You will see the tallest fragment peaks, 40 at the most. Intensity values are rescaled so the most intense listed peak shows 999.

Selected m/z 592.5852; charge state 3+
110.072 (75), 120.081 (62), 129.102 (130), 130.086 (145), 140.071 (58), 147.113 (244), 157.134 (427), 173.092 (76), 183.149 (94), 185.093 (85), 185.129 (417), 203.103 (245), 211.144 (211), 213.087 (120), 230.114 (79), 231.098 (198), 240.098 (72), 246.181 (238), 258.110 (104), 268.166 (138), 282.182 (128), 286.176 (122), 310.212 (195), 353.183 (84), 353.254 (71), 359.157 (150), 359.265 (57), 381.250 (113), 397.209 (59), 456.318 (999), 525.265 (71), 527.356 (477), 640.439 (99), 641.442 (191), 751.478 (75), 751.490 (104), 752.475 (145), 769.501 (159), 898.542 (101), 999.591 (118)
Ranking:
* ETMM[Oxidation]SPC[Carbamidomethyl]TFDYLHK (prob. 45%)
* ETM[Oxidation]MSPC[Carbamidomethyl]TFDYLHK (prob. 15%)
* none of these (prob. 40%)
The doubt is over which residue is modified.
Precursor neutral mass: 1774.734 Da
Explained peaks under the best match: immonium H = 110.072, immonium F = 120.081, y1-18 = 129.102, y1-17 = 130.086, y1 = 147.113, a2 = 203.103, b2-18 = 213.087, b2 = 231.098

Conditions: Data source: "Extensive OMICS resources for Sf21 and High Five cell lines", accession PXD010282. Species listed for the study: Spodoptera frugiperda and Trichoplusia ni. Recorded for this sample: strain: Sf21; material: cells; extract: tryptic peptides, high pH reversed-phase prefractionated; method: MaxQuant Andromeda peak list, HCD FTMS. Cleavage enzyme: trypsin. Multiply charged fragments may be listed at their singly charged m/z, since the data were charge-deconvoluted.